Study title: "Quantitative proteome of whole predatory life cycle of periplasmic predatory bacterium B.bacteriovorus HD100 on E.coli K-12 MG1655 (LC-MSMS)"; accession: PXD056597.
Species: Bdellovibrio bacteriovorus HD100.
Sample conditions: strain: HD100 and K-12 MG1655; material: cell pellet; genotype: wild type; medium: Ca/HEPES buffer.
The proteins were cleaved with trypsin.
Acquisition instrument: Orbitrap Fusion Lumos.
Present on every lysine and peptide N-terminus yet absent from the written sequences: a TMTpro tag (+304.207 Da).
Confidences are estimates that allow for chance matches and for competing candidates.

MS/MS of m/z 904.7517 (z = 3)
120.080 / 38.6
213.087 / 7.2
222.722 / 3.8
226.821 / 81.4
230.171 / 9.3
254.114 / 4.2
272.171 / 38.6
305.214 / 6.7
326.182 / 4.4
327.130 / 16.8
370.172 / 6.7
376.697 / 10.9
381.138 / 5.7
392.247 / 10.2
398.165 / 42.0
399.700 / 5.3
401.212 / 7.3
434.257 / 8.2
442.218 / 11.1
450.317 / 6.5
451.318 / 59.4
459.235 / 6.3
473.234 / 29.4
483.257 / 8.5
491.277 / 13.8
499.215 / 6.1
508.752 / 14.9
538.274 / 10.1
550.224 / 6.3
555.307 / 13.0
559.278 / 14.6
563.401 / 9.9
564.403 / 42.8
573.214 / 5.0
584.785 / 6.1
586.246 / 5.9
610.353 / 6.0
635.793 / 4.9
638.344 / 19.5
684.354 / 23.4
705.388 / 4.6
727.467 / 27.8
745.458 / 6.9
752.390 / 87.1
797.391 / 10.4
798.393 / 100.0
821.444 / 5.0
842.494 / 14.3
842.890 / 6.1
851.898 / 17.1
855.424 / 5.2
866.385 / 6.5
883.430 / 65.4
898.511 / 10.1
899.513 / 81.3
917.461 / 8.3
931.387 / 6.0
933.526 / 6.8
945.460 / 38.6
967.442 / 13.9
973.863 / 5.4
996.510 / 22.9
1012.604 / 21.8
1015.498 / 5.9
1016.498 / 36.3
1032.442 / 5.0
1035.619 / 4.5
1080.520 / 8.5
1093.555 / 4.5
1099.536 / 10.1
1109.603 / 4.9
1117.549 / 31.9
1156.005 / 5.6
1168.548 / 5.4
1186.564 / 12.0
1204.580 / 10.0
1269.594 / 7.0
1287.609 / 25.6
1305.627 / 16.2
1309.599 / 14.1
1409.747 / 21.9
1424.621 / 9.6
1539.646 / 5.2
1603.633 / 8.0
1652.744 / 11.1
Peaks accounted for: 272.171 -> y2; 401.212 -> y3; 538.274 -> y4; 1603.633 -> y14; 434.257 -> b1; 491.277 -> b2; 638.344 -> b3; 752.390 -> b4; 883.430 -> b5; 996.510 -> b6; 1109.603 -> b7; 866.385 -> y7-64; 967.442 -> y8-64; 1080.520 -> y9-64; 1309.599 -> y12-64; 1424.621 -> y13-64; 1539.646 -> y14-64; 610.353 -> a3; 120.080 -> Imm-F; 305.214 -> tag ion
Interpretation: EGFNMILDDGGDLTNM[Oxidation]MHEPR
Posterior probability: 50%
Other contenders: EGFNMILDDGGDLTNMM[Oxidation]HEPR [45%]
The peaks do not settle the modification site.
Species: Bdellovibrio bacteriovorus
Precursor neutral mass: 2711.233 Da
Another precursor seems to contribute: SYENFATSTPDNAIGDYLK, 3+, precursor 905.46. Ions: 451.318 -> y1; 555.307 -> b2; 564.403 -> y2; 684.354 -> b3; 727.467 -> y3; 798.393 -> b4; 842.494 -> y4; 899.513 -> y5; 945.460 -> b5; 1012.604 -> y6; 1016.498 -> b6; 1117.549 -> b7; 1204.580 -> b8; 1305.627 -> b9; 1409.747 -> y10